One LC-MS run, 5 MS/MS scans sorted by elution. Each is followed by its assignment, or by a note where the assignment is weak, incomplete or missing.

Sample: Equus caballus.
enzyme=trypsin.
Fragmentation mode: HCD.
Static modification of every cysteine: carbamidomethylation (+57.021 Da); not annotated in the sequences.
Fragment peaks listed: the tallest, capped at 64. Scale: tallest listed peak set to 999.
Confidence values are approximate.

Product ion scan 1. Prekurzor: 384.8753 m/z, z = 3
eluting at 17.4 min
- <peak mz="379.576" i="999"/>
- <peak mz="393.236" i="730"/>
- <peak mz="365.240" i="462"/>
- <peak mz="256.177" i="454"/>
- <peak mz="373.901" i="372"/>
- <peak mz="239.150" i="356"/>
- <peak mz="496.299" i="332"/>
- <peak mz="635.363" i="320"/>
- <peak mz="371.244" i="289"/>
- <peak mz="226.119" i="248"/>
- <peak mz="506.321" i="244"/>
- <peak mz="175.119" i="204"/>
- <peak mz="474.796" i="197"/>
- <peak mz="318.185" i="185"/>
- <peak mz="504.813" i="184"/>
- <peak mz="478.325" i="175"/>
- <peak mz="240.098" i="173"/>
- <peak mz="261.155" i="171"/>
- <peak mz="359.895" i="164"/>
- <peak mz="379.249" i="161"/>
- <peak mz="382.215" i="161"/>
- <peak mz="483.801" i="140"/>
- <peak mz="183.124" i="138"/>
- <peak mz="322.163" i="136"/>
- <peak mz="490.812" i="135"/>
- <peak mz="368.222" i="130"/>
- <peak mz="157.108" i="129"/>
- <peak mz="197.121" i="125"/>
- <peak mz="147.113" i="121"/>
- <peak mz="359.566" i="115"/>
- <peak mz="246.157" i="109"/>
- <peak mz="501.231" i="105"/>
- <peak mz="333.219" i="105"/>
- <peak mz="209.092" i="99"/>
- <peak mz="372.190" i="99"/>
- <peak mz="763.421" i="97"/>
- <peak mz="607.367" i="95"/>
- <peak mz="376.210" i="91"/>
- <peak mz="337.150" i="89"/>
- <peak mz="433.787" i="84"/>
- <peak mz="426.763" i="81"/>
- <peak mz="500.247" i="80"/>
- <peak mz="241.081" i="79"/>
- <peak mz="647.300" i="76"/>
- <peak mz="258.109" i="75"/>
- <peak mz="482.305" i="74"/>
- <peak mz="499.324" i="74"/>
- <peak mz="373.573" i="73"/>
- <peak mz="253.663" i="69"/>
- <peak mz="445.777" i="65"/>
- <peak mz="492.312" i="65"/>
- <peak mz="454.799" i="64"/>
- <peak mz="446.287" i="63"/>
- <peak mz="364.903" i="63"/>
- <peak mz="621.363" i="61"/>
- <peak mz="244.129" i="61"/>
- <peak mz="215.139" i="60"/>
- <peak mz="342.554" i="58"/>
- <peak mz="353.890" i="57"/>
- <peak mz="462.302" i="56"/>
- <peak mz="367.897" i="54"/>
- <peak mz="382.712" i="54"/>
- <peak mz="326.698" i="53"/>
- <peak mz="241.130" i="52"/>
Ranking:
  VRHLEQQ(deam)NK (90%)
  VRHLEQQN(deam)K (5%)
Positional isomers that this scan does not fully resolve.
Chemical formula: C48H81N17O16 | Mass error: -0.6 ppm | Measured neutral mass: 1151.604 Da
Annotation for the first candidate: y1 at 147.113, y2 at 261.155, y5 at 647.300, b2 at 256.177, b3 at 393.236, b3²⁺ at 197.121, b4 at 506.321, b4²⁺ at 253.663, b5 at 635.363, b5²⁺ at 318.185, b6 at 763.421, b6²⁺ at 382.215, y2-NH3 at 244.129, y3-H2O at 372.190, y4-H2O at 500.247, y4-NH3 at 501.231, b2-NH3 at 239.150, b3-NH3 at 376.210, a3 at 365.240, a4 at 478.325, a5 at 607.367

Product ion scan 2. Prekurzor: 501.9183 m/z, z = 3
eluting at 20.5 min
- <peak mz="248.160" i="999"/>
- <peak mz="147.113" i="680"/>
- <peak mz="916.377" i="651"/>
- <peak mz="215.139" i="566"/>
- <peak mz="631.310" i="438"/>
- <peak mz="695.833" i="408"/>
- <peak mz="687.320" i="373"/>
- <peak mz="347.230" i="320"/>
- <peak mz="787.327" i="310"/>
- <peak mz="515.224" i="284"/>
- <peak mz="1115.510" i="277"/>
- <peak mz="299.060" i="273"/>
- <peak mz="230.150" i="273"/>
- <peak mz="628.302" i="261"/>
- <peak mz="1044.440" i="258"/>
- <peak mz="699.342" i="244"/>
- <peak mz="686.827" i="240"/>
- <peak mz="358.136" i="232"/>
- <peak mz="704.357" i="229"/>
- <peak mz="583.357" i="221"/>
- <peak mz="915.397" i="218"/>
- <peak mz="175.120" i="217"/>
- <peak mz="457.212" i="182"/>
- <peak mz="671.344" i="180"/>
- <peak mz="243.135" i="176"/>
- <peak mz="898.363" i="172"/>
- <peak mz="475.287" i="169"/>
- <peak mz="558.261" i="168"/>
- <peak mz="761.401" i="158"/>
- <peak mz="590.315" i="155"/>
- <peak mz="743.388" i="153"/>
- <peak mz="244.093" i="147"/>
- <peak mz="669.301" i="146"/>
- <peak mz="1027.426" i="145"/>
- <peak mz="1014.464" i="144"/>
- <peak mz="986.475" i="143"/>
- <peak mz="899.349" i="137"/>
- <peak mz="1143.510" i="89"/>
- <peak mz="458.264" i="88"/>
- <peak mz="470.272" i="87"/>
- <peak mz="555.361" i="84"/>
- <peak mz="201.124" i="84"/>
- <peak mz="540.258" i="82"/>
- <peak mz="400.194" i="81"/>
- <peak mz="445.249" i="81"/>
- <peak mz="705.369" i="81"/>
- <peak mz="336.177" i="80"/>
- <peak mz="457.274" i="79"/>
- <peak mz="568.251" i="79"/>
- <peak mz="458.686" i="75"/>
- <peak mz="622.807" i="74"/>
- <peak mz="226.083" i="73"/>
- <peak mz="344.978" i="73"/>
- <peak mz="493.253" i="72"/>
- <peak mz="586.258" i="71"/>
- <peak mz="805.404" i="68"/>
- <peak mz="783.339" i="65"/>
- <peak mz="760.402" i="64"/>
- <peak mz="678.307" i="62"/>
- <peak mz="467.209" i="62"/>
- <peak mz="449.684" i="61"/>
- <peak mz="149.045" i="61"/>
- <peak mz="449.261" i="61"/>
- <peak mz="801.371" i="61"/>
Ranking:
  IENRDATNDQVTK (99%)
Chemical formula: C60H102N20O25 | Mass error: +0.4 ppm | Measured neutral mass: 1502.733 Da
Annotation: y1 at 147.113, y2 at 248.160, y3 at 347.230, y4 at 475.287, y5 at 590.315, y6 at 704.357, y7 at 805.404, y11²⁺ at 631.310, y12²⁺ at 695.833, b2 at 243.135, b5 at 628.302, b6 at 699.342, y2-H2O at 230.150, y4-H2O at 457.274, y4-NH3 at 458.264, y12-H2O²⁺ at 686.827, a2 at 215.139, a6 at 671.344, internal-VT at 201.124, internal-EN-H2O at 226.083, internal-EN at 244.093, internal-NDQ at 358.136, internal-ENR at 400.194, internal-NRDA at 457.212, internal-ENRD at 515.224

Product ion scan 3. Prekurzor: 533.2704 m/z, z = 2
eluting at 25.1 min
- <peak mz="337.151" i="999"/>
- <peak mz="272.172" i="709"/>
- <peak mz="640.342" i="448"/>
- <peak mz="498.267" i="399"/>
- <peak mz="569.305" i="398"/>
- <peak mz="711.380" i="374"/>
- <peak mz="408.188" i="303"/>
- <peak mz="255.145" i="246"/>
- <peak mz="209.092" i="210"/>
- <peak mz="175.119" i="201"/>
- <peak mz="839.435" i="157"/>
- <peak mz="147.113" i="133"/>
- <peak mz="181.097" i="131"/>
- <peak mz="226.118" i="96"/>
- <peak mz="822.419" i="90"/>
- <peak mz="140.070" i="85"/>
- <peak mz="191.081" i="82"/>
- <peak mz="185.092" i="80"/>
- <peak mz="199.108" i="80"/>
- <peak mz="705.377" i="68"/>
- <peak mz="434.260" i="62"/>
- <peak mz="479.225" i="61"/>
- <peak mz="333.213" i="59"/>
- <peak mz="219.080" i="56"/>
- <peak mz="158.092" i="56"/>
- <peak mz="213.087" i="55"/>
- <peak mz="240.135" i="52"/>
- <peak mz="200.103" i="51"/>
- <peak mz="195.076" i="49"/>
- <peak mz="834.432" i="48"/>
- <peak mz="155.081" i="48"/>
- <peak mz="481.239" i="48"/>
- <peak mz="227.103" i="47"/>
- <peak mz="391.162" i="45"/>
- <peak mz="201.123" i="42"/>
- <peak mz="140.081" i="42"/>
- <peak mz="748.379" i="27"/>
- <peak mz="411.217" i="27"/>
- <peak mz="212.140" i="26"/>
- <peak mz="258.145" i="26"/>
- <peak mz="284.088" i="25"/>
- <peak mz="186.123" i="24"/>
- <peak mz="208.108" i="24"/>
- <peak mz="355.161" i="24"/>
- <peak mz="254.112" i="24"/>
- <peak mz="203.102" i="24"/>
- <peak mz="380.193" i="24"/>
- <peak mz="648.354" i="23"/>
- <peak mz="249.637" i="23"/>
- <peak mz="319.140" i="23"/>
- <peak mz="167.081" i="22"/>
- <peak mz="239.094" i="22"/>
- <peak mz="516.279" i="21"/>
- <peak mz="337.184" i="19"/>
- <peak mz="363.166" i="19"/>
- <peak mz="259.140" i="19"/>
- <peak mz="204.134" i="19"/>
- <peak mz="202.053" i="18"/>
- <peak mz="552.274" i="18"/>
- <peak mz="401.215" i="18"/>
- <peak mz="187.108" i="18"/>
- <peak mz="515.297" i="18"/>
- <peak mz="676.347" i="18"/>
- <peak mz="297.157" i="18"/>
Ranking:
  EPQAAAPEPR (99%)
Chemical formula: C45H72N14O16 | Mass error: +1.1 ppm | Measured neutral mass: 1064.526 Da
Annotation: y1 at 175.119, y2 at 272.172, y3 at 401.215, y4 at 498.267, y5 at 569.305, y6 at 640.342, y7 at 711.380, y8 at 839.435, b2 at 227.103, b3 at 355.161, y1-NH3 at 158.092, y2-NH3 at 255.145, y4-NH3 at 481.239, y5-NH3 at 552.274, y8-H2O²⁺ at 411.217, b2-H2O at 209.092, b3-H2O at 337.151, b4-H2O at 408.188, b5-H2O at 479.225, a2 at 199.108, internal-QA at 200.103, internal-PQ at 226.118, internal-AAP at 240.135, internal-PQA at 297.157

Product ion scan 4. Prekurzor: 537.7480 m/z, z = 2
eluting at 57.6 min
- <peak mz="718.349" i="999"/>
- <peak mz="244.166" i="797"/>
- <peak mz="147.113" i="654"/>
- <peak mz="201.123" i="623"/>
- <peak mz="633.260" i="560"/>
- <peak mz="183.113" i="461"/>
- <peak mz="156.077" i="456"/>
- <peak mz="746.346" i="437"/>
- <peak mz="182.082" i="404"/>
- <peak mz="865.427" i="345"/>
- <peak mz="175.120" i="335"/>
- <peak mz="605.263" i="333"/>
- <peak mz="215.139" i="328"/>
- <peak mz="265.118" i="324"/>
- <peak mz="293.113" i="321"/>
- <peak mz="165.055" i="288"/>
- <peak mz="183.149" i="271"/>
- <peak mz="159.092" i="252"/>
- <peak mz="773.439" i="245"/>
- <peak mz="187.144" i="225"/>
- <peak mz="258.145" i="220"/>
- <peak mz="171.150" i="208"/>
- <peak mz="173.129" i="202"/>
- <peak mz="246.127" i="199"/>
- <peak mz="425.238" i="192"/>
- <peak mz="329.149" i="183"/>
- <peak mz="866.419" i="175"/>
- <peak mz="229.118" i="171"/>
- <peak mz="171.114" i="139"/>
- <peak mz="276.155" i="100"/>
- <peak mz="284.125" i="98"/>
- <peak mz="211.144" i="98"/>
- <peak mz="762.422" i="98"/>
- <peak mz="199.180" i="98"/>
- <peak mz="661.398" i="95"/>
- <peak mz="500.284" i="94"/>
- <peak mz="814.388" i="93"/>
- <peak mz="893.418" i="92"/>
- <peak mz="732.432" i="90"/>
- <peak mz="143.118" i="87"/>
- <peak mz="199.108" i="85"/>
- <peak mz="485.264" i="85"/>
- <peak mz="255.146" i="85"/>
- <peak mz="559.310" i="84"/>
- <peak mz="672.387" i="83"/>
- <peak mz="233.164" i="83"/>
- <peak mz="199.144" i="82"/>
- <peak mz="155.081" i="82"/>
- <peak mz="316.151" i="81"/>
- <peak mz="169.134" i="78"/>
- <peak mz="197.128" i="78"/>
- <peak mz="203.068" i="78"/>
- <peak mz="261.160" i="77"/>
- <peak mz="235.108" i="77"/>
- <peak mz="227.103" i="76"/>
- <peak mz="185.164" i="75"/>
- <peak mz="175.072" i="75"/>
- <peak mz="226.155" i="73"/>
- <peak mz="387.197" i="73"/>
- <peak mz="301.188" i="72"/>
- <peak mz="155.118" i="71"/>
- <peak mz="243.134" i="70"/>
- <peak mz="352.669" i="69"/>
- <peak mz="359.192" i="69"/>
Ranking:
  GCRAGMIFY (55%)
Measured neutral mass: 1073.481 Da
Annotation: y1 at 182.082, y2 at 329.149, b6 at 633.260, b7 at 746.346, b8 at 893.418, a6 at 605.263, a7 at 718.349

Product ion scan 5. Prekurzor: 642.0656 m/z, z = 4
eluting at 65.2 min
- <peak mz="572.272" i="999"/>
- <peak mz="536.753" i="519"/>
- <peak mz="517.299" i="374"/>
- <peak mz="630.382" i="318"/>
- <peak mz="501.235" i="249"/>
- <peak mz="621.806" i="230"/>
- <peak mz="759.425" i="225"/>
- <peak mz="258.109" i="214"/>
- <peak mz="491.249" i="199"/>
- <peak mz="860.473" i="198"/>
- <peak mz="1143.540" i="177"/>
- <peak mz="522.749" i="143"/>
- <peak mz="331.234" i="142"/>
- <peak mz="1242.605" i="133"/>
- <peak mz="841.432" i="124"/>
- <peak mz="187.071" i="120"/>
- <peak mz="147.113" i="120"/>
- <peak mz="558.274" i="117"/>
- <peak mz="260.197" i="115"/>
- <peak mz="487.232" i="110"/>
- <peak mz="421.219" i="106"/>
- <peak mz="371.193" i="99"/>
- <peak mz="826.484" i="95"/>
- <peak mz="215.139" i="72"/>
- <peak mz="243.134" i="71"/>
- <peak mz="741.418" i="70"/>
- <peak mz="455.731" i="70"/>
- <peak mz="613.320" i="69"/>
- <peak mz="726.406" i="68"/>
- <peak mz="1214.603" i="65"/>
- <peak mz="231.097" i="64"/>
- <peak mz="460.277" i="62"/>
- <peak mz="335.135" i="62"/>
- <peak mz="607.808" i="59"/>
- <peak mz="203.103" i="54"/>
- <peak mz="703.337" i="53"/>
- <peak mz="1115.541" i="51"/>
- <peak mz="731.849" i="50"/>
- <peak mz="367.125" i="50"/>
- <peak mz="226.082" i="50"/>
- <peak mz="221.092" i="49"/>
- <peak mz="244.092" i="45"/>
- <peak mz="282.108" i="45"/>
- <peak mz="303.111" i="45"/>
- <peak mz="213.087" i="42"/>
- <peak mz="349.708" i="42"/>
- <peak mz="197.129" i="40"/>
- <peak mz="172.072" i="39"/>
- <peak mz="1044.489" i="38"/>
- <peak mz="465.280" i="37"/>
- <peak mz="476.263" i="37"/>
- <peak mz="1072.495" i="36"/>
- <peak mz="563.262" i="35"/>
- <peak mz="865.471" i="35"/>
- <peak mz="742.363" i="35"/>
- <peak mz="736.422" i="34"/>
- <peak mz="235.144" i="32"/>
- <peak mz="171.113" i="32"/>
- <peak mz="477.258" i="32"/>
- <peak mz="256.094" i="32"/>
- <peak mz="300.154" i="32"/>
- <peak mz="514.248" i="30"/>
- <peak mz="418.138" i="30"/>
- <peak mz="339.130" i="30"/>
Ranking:
  VGYRHIDCAAVYGNETEIGEALK (99%)
Chemical formula: C111H173N31O37S | Mass error: +0.1 ppm | Measured neutral mass: 2564.233 Da
Annotation: y1 at 147.113, y2 at 260.197, y3 at 331.234, y4 at 460.277, y5 at 517.299, y6 at 630.382, y7 at 759.425, y8 at 860.473, b4 at 476.263, b5 at 613.320, b6 at 726.406, b7 at 841.432, b7²⁺ at 421.219, b8²⁺ at 501.235, b9 at 1072.495, b9²⁺ at 536.753, b10 at 1143.540, b10²⁺ at 572.272, b11 at 1242.605, b11²⁺ at 621.806, b12²⁺ at 703.337, b13²⁺ at 731.849, y7-H2O at 741.418, b10-H2O²⁺ at 563.262, b19-H2O²⁺ at 1044.489, a10 at 1115.541, a11 at 1214.603, internal-AV at 171.113, internal-GN at 172.072, internal-GE at 187.071, internal-ET-CO at 203.103, internal-ET-H2O at 213.087, internal-EI-CO at 215.139, internal-GY at 221.092, internal-NE-H2O at 226.082, internal-ET at 231.097, internal-EI at 243.134, internal-NE at 244.092, internal-GEA at 258.109, internal-EIG at 300.154, internal-CAA at 303.111, internal-YGN at 335.135, internal-IGEA at 371.193, internal-DCAA at 418.138